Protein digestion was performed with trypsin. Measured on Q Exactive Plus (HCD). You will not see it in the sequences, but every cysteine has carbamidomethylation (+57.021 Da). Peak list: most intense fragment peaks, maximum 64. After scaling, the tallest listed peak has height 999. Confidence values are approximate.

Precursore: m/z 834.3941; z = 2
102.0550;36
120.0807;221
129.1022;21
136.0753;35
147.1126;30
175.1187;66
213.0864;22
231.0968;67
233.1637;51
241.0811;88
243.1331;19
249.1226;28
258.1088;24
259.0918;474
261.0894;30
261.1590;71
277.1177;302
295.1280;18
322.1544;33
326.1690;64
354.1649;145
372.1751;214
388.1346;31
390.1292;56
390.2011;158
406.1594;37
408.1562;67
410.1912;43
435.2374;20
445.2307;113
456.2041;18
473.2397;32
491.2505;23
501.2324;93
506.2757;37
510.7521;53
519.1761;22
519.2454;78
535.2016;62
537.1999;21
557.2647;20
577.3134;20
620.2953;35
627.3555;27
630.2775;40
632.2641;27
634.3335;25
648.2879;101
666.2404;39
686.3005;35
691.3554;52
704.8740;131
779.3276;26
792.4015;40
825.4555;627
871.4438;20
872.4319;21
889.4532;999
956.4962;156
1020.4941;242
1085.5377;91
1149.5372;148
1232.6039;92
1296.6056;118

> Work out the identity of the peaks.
[(175.1187, "y1 +R"), (322.1544, "y2 +M(ox)"), (435.2374, "y3 +I"), (506.2757, "y4 +A"), (577.3134, "y5 +A"), (634.3335, "y6 +G"), (691.3554, "y7 +G"), (792.4015, "y8 +T"), (889.4532, "y9 +P"), (445.2307, "y9++"), (1020.4941, "y10 +M"), (510.7521, "y10++"), (1149.5372, "y11 +E"), (1296.6056, "y12 +F"), (259.0918, "b2 +EQ(deam)"), (372.1751, "b3 +I"), (519.2454, "b4 +F"), (648.2879, "b5 +E"), (779.3276, "b6 +M"), (627.3555, "y7-CH4SO"), (825.4555, "y9-CH4SO"), (871.4438, "y9-H2O"), (872.4319, "y9-NH3"), (956.4962, "y10-CH4SO"), (1085.5377, "y11-CH4SO"), (1232.6039, "y12-CH4SO"), (241.0811, "b2-H2O"), (354.1649, "b3-H2O"), (501.2324, "b4-H2O"), (630.2775, "b5-H2O"), (102.0550, "a1"), (231.0968, "a2"), (491.2505, "a4"), (620.2953, "a5"), (233.1637, "internal IF-CO"), (243.1331, "internal Q(deam)I"), (249.1226, "internal FE-CO"), (261.0894, "internal EM"), (261.1590, "internal IF"), (277.1177, "internal FE"), (390.2011, "internal Q(deam)IF"), (408.1562, "internal FEM"), (120.0807, "imm(F)")]

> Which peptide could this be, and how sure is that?
EQ(deam)IFEMPTGGAAIM(ox)R (confident)

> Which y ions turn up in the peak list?
y1, y2, y3, y4, y5, y6, y7, y8, y9, y10, y11 and y12.